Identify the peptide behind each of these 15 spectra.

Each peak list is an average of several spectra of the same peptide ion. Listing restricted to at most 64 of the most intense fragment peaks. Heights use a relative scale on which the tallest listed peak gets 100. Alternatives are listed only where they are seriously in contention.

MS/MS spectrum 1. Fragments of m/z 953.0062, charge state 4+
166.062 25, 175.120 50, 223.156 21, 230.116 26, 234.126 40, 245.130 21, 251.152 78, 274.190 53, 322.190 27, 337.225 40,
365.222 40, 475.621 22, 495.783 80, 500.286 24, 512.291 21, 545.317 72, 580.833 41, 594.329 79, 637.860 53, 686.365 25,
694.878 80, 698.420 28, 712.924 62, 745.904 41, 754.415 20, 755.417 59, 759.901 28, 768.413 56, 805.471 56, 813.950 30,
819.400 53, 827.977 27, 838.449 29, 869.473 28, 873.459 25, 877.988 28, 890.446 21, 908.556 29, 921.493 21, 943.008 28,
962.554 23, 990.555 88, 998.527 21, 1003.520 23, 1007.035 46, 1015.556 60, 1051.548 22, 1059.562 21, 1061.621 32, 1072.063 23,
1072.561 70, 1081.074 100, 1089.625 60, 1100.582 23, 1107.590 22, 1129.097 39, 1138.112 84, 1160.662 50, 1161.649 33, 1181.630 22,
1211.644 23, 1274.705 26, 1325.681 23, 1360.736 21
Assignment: LHALRVDGGAVANNFLMQFQSDILGTRVERPEVR
How sure: very strong, 99%
Calculated monoisotopic mass: 3807.9955 Da | Backbone bonds with an ion: 17 of 33
Annotation:
- 1081.07: y18++
- 990.56: b10
- 495.78: b10++
- 694.88: b14++
- 251.15: b2
- 545.32: b11++
- 712.92: y12++
- 1015.56: y17++
- 1089.63: b11
- 768.41: b15++
- 805.47: b7
- 637.86: b13++
- 274.19: y2
- 175.12: y1
- 1160.66: b12
- 1007.04: y17-NH3++
- 580.83: b12++
- 1129.10: y19-NH3++
- 1161.65: b12 isotope
- 1061.62: a11
- 813.95: y14++
- 877.99: y15++
- 943.01: y16-NH3++
- 759.90: b15-NH3++
- 869.47: y15-NH3++
- 322.19: b3
- 1274.71: b13
- 686.37: b14-NH3++
- 500.29: y4
- 962.55: a10
- 1072.06: y18-H2O++
- 1325.68: b25-H2O++
- 475.62: y12+++
- 512.29: y8-NH3++
- 223.16: a2
- 245.13: int LM

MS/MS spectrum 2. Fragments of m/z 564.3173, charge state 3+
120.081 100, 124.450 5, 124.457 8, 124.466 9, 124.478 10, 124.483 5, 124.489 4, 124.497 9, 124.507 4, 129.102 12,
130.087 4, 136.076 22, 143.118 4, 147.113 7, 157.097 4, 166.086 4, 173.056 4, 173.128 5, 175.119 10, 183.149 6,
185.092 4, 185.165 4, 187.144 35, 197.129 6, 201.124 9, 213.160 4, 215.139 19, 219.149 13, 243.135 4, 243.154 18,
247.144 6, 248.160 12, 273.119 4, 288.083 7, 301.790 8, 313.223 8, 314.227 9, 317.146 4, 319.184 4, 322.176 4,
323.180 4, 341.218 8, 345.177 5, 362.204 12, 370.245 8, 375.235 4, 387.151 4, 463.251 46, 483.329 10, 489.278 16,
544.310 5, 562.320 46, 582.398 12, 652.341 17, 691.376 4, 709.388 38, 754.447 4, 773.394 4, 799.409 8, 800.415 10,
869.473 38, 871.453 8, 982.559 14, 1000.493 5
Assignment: KIQLVGDDLFVTNTK
How sure: very strong, 99%
Calculated monoisotopic mass: 1689.9301 Da | Backbone bonds with an ion: 11 of 14
Annotation:
- 120.08: imm(F)
- 463.25: y4
- 562.32: y5
- 869.47: b8
- 709.39: y6
- 982.56: b9
- 219.15: int FV-CO
- 248.16: y2
- 362.20: y3
- 129.10: y1-H2O
- 582.40: b5
- 483.33: b4
- 201.12: int VT
- 341.22: int QLV
- 370.25: b3
- 288.08: int GDD
- 147.11: y1
- 247.14: int FV
- 544.31: y5-H2O
- 345.18: y3-NH3
- 173.13: int VT-CO
- 754.45: b7
- 185.17: int LV-CO
- 387.15: int VGDD
- 157.10: int VG
- 173.06: int GD
- 317.15: int TNT
- 213.16: int LV
- 691.38: y6-H2O
- 130.09: y1-NH3

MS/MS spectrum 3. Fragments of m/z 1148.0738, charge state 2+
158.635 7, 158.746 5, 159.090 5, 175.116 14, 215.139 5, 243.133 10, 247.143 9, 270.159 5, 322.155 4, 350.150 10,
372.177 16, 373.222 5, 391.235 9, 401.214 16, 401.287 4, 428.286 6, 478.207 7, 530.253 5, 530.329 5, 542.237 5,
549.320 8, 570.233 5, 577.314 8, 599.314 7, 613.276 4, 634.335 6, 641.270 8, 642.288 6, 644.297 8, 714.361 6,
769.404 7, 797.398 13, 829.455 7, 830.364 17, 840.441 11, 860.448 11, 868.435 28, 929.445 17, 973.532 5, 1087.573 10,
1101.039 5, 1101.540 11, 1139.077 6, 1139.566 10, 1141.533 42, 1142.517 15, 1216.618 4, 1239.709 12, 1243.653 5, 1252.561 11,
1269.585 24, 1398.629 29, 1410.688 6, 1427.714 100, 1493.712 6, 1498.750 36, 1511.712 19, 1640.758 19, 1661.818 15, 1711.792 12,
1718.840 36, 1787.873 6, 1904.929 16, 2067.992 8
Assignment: KVYWGYAPNENLSNEELIR
How sure: very strong, 99%
Calculated monoisotopic mass: 2294.1331 Da | Backbone bonds with an ion: 13 of 18
Annotation:
- 1427.71: y12
- 1498.75: y13
- 1718.84: y15
- 868.44: b7
- 1904.93: y16
- 372.18: int EEL
- 1661.82: y14
- 175.12: y1
- 797.40: b6
- 860.45: y7
- 840.44: a7
- 1139.57: p-NH3++
- 243.13: int EL
- 350.15: int YW
- 1087.57: y9
- 391.24: b3
- 2067.99: y17
- 577.31: b4
- 549.32: a4
- 769.40: a6
- 478.21: int WGYA
- 1139.08: p-H2O++
- 714.36: y12++
- 1410.69: y12-NH3
- 634.34: b5
- 215.14: int EL-CO
- 530.33: y4
- 570.23: int YWGY
- 973.53: y8
- 373.22: b3-H2O
- 159.09: imm(W)
- 401.29: y3
- 1216.62: y10
- 322.16: int YW-CO

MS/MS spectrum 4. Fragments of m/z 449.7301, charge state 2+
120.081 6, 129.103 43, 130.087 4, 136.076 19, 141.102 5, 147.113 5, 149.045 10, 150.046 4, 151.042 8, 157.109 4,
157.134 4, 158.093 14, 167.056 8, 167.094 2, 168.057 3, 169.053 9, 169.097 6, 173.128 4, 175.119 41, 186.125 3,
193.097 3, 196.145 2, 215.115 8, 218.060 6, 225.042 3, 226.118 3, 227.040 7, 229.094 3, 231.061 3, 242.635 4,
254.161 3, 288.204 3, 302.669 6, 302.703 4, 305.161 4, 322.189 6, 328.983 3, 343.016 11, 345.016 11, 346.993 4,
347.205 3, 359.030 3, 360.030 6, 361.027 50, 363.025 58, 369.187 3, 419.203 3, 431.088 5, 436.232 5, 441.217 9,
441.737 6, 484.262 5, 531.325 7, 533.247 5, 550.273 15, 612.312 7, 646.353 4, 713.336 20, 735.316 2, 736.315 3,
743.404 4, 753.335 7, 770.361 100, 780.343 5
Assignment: KGYNNFR
How sure: very strong, 99%
Calculated monoisotopic mass: 897.4457 Da | Backbone bonds with an ion: 6 of 6
Annotation:
- 770.36: y6
- 175.12: y1
- 713.34: y5
- 136.08: imm(Y)
- 550.27: y4
- 158.09: y1-NH3
- 441.22: p-NH3++
- 753.34: y6-NH3
- 120.08: imm(F)
- 322.19: y2
- 169.10: b2-NH3
- 436.23: y3
- 533.25: y4-NH3
- 157.11: y1-H2O
- 305.16: y2-NH3
- 419.20: y3-NH3
- 229.09: int NN
- 186.13: b2

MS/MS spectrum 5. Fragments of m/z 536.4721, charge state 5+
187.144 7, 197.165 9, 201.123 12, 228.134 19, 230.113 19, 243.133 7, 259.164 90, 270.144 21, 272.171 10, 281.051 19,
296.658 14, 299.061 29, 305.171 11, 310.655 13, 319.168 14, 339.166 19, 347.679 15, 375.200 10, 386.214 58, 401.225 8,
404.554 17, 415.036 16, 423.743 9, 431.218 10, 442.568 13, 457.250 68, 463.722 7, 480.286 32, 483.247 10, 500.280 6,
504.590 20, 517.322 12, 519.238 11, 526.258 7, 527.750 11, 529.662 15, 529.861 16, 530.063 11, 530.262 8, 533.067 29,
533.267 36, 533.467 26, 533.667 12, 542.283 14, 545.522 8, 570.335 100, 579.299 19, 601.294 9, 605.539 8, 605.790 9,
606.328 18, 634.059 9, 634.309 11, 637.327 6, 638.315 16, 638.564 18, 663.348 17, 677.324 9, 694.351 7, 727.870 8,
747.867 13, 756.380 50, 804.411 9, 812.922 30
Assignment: KLEEHGMTQLGENHDITLDVSRR
How sure: very strong, 99%
Calculated monoisotopic mass: 2677.3242 Da | Backbone bonds with an ion: 11 of 22
Annotation:
- 259.16: y4++
- 756.38: y13++
- 533.27: p-NH3^5 isotope
- 480.29: y8++
- 812.92: y14++
- 533.07: p-NH3^5
- 533.47: p-NH3^5 2nd isotope
- 504.59: y13+++
- 339.17: b6-NH3++
- 230.11: int TQ
- 606.33: y10++
- 663.35: y11++
- 404.55: y10+++
- 347.68: b6++
- 542.28: y14+++
- 319.17: b5++
- 310.66: b5-NH3++
- 747.87: y13-NH3++
- 442.57: y11+++
- 533.67: p-NH3^5 3rd isotope
- 517.32: y4
- 527.75: b9++
- 519.24: b9-NH3++
- 483.25: b4-NH3
- 423.74: y7++
- 677.32: b12++
- 804.41: y14-NH3++
- 727.87: y12++
- 401.23: y3-NH3
- 694.35: b6
- 243.13: int LE
- 463.72: b8++
- 637.33: b5

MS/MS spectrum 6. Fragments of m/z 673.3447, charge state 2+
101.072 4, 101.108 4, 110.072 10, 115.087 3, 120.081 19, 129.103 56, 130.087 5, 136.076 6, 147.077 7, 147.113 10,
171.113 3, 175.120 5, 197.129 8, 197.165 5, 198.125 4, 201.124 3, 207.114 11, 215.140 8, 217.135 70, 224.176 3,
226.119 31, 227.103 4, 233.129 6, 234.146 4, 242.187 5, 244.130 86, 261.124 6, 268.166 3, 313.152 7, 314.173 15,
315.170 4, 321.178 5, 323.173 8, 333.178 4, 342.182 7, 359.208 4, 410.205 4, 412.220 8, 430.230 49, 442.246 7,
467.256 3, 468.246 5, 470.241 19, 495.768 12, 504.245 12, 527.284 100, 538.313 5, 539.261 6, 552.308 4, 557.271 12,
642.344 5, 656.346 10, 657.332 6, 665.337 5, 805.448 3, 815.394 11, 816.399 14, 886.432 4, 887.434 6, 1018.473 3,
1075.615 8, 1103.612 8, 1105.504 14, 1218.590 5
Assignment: KLSMAPSYFSSK
How sure: strong, 90%
Calculated monoisotopic mass: 1344.6748 Da | Backbone bonds with an ion: 7 of 11
Annotation:
- 129.10: y1-H2O
- 120.08: imm(F)
- 815.39: y7
- 147.11: y1
- 442.25: b4-H2O
- 136.08: imm(Y)
- 130.09: y1-NH3
- 242.19: b2
- 321.18: y3
- 468.25: y4
- 886.43: y8
- 234.15: y2
- 101.11: a1
- 224.18: b2-H2O

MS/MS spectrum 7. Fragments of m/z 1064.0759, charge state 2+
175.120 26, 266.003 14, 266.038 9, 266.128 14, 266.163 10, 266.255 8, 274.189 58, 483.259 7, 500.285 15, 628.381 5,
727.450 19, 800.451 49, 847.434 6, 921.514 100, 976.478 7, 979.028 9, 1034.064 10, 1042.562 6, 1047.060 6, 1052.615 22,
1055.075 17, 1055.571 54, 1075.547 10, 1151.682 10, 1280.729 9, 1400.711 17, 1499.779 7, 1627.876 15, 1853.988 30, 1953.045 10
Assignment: LGDIEYREVPVEVKPEVR
How sure: very strong, 99%
Calculated monoisotopic mass: 2126.1372 Da | Backbone bonds with an ion: 11 of 17
Annotation:
- 921.51: y15++
- 274.19: y2
- 1055.57: p-NH3++
- 800.45: y13++
- 1853.99: b16
- 175.12: y1
- 1052.62: y9
- 727.45: y6
- 1055.08: p-H2O++
- 1400.71: b12
- 1627.88: b14
- 500.29: y4
- 1075.55: b9
- 1953.05: b17
- 1151.68: y10
- 979.03: y16++
- 1280.73: y11
- 483.26: y4-NH3
- 976.48: b8
- 1499.78: b13
- 847.43: b7
- 628.38: y5

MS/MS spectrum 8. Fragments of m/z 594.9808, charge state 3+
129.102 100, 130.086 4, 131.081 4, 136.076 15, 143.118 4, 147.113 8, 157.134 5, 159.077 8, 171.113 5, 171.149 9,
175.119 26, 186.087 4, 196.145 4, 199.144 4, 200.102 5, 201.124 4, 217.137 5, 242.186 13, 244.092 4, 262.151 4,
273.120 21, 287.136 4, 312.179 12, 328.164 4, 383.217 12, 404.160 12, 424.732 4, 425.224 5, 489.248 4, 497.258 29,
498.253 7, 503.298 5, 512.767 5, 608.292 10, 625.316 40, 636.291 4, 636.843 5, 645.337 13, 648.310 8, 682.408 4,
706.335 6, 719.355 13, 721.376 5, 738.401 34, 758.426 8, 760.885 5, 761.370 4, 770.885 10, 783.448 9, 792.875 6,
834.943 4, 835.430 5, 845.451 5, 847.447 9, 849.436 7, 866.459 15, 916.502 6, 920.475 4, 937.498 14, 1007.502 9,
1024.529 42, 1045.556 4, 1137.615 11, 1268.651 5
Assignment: LKSGQ[+0.9840]MISAQLQNAHR
How sure: very strong, 99%
Calculated monoisotopic mass: 1781.9207 Da | Backbone bonds with an ion: 13 of 15
Annotation:
- 1024.53: y9
- 625.32: y5
- 738.40: y6
- 497.26: y4
- 175.12: y1
- 866.46: y7
- 937.50: y8
- 719.36: y13-NH3++
- 242.19: b2
- 383.22: y3
- 312.18: y2
- 1137.62: y10
- 608.29: y5-NH3
- 1007.50: y9-NH3
- 159.08: int SA
- 849.44: y7-NH3
- 498.25: b5-NH3
- 1268.65: y11
- 200.10: int AQ
- 721.38: y6-NH3
- 425.22: y7-NH3++
- 512.77: y9++
- 835.43: y15++
- 201.12: int IS
- 920.48: y8-NH3
- 287.14: int SAQ
- 131.08: int SA-CO
- 186.09: int NA

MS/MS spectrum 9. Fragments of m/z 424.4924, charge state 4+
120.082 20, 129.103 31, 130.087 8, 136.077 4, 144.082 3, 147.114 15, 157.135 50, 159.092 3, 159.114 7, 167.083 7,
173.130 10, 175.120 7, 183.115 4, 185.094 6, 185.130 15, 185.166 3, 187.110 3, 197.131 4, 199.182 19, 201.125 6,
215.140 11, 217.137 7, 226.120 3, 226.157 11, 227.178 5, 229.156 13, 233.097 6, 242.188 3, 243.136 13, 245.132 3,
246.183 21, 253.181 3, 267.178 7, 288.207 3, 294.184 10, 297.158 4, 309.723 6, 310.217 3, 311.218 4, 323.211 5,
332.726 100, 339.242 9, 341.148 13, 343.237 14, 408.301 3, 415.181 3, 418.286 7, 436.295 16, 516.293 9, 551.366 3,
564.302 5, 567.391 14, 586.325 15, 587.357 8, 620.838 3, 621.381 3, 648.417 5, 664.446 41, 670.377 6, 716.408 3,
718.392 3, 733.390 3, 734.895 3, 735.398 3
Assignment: LLEVIKEHFPQDVK
How sure: very strong, 99%
Calculated monoisotopic mass: 1693.9403 Da | Backbone bonds with an ion: 8 of 13
Annotation:
- 129.10: y1-H2O
- 246.18: y2
- 120.08: imm(F)
- 199.18: a2
- 586.33: y5
- 147.11: y1
- 229.16: y2-NH3
- 341.15: int PQD
- 130.09: y1-NH3
- 670.38: y11++
- 564.30: y9++
- 227.18: b2
- 735.40: y12++ isotope
- 620.84: y10++
- 734.90: y12++
- 733.39: y6

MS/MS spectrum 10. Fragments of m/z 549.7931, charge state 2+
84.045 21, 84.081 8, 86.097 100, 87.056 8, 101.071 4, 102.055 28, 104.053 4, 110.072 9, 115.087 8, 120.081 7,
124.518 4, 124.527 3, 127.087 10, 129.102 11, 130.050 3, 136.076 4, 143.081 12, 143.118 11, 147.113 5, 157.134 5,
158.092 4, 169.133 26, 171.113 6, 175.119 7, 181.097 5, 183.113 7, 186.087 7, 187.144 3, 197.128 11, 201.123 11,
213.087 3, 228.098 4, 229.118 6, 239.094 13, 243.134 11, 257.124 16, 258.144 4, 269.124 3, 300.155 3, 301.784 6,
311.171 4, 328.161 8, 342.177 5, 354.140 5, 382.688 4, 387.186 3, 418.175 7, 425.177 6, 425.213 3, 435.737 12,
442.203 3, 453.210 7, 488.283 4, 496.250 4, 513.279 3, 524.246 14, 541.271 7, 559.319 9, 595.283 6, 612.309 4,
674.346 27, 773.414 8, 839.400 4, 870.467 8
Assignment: LDPVDALARE
How sure: very strong, 99%
Calculated monoisotopic mass: 1097.5717 Da | Backbone bonds with an ion: 5 of 9
Annotation:
- 86.10: imm(L/I)
- 102.06: imm(E)
- 674.35: y6
- 84.05: imm(E-H2O)
- 435.74: y8++
- 201.12: a2
- 559.32: y5
- 870.47: y8
- 773.41: y7
- 229.12: b2
- 488.28: y4
- 300.16: int DAL
- 130.05: y1-H2O

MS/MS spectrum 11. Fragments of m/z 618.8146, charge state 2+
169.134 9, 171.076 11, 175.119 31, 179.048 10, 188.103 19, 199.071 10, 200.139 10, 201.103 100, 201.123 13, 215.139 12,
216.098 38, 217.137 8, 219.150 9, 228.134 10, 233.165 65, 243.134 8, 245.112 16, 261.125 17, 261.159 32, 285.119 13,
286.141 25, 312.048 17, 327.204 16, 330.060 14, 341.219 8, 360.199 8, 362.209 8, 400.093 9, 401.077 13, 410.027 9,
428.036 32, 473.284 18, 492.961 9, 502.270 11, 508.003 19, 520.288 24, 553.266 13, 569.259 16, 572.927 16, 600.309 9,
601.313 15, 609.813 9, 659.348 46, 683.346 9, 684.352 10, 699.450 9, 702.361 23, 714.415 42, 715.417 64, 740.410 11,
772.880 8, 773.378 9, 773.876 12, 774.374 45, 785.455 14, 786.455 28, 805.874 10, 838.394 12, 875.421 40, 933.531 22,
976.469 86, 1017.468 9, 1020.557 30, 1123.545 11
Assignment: LFTTDGELANR
How sure: very strong, 99%
Calculated monoisotopic mass: 1235.6146 Da | Backbone bonds with an ion: 8 of 10
Annotation:
- 976.47: y9
- 233.17: a2
- 659.35: y6
- 774.37: y7
- 875.42: y8
- 261.16: b2
- 175.12: y1
- 473.28: y4
- 553.27: y10-H2O++
- 1123.55: y10
- 609.81: p-H2O++
- 362.21: b3
- 360.20: y3

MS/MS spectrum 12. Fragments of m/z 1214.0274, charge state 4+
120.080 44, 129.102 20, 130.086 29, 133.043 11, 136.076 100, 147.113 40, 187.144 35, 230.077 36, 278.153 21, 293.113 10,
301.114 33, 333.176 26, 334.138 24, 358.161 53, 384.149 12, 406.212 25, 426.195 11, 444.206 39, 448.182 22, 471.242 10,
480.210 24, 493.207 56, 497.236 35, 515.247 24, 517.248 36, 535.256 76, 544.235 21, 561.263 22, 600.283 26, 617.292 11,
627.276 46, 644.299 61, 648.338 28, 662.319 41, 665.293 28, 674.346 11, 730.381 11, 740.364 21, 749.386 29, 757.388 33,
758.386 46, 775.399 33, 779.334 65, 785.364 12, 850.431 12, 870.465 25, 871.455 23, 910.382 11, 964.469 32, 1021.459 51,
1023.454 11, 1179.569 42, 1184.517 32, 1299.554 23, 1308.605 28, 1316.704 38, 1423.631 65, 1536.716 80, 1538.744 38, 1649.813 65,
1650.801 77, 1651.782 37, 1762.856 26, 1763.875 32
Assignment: LDELEGQPIGHFN[+0.9840]GTC[+57.0215]IDDQDITIDN[+0.9840]YEFTTDYLENATC[+57.0215]GEK
How sure: strong, 90%
Calculated monoisotopic mass: 4852.0804 Da | Backbone bonds with an ion: 12 of 41
Annotation:
- 136.08: imm(Y)
- 779.33: y7
- 493.21: y4
- 358.16: b3
- 1021.46: y9
- 120.08: imm(F)
- 147.11: y1
- 1184.52: y10
- 130.09: y1-NH3
- 665.29: y6
- 333.18: y3
- 600.28: b5
- 1299.55: y11
- 129.10: y1-H2O
- 785.36: b7
- 133.04: imm(C(cam))
- 471.24: b4

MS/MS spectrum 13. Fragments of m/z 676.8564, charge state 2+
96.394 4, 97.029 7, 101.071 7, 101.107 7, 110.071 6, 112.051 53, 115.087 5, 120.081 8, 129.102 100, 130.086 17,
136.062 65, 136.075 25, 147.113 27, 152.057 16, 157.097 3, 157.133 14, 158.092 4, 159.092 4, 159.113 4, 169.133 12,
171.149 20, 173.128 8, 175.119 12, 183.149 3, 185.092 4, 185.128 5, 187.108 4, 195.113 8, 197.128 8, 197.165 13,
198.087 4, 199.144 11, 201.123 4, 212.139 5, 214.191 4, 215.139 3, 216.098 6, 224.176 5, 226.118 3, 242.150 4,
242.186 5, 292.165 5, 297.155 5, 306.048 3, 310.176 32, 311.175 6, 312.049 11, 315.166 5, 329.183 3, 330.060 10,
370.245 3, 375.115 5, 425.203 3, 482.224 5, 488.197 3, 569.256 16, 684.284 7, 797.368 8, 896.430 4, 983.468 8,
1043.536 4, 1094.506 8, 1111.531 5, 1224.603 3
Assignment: KIQSVLDSGDYK
How sure: very strong, 99%
Calculated monoisotopic mass: 1351.6983 Da | Backbone bonds with an ion: 11 of 11
Annotation:
- 129.10: y1-H2O
- 310.18: y2
- 147.11: y1
- 136.08: imm(Y)
- 130.09: y1-NH3
- 569.26: y5
- 797.37: y7
- 983.47: y9
- 1094.51: y10-NH3
- 101.07: imm(Q)
- 684.28: y6
- 101.11: a1
- 311.18: int IQS-H2O
- 297.16: int QSV-H2O
- 224.18: b2-H2O
- 482.22: y4
- 1111.53: y10
- 242.19: b2
- 375.12: int DSGD
- 315.17: int QSV
- 292.17: y2-H2O
- 1043.54: b10
- 896.43: y8
- 214.19: a2
- 425.20: y3
- 1224.60: y11
- 370.25: b3
- 329.18: int IQS

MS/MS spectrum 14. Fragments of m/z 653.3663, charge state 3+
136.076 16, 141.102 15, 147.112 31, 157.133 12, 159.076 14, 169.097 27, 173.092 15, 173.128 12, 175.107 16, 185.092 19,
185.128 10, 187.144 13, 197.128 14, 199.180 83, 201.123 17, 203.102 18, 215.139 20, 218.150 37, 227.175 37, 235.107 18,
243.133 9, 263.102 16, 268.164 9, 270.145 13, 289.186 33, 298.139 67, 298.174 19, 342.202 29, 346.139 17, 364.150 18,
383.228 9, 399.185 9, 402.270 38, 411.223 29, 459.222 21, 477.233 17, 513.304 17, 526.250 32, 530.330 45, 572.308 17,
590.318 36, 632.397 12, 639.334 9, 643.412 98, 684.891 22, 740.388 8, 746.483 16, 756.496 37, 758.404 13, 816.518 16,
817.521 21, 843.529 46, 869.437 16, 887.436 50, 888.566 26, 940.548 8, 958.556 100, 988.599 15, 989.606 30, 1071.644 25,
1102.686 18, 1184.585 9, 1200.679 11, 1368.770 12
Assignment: LLDFTPAELN[+0.9840]SLLQLAAK
How sure: very strong, 99%
Calculated monoisotopic mass: 1957.0772 Da | Backbone bonds with an ion: 14 of 17
Annotation:
- 958.56: y9
- 643.41: y6
- 199.18: a2
- 298.14: int PAE
- 843.53: y8
- 530.33: y5
- 402.27: y4
- 218.15: y2
- 227.18: b2
- 756.50: y7
- 590.32: b5
- 289.19: y3
- 526.25: int PAELN[+0.9840]
- 147.11: y1
- 342.20: b3
- 411.22: int PAEL
- 169.10: int PA
- 1071.64: y10
- 684.89: y13++
- 215.14: int EL-CO
- 235.11: int DF-CO
- 364.15: int DFT
- 513.30: y5-NH3
- 201.12: y2-NH3
- 346.14: int DFT-H2O
- 477.23: int LDFT
- 572.31: b5-H2O
- 263.10: int DF
- 869.44: b8-H2O
- 141.10: int PA-CO
- 758.40: b7
- 270.15: int TPA
- 157.13: int LA-CO
- 1368.77: y13
- 1200.68: y11
- 185.13: int LA
- 1184.59: b11-H2O
- 243.13: int EL
- 399.19: int TPAE
- 940.55: y9-H2O

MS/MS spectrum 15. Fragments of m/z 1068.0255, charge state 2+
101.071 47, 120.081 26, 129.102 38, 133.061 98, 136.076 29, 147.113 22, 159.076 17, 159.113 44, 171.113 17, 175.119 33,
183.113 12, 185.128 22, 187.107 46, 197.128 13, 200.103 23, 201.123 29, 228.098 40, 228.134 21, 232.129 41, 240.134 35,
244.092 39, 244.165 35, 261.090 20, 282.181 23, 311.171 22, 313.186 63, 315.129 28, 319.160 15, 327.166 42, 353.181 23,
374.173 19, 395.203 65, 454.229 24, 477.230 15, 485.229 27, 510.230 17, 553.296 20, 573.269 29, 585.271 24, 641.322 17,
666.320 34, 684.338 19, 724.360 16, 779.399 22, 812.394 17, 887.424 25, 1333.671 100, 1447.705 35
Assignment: LAQM[+15.9949]EVNPGGTLELGVDYGR
How sure: strong, 90%
Calculated monoisotopic mass: 2134.0365 Da | Backbone bonds with an ion: 9 of 19
Annotation:
- 1333.67: y13
- 395.20: y3
- 313.19: b3
- 101.07: imm(Q)
- 1447.71: y14
- 666.32: y6
- 175.12: y1
- 136.08: imm(Y)
- 185.13: b2
- 311.17: int VNP
- 779.40: y7
- 510.23: y4
- 724.36: y14++

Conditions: Sample origin: Escherichia coli. Acquired with HCD fragmentation.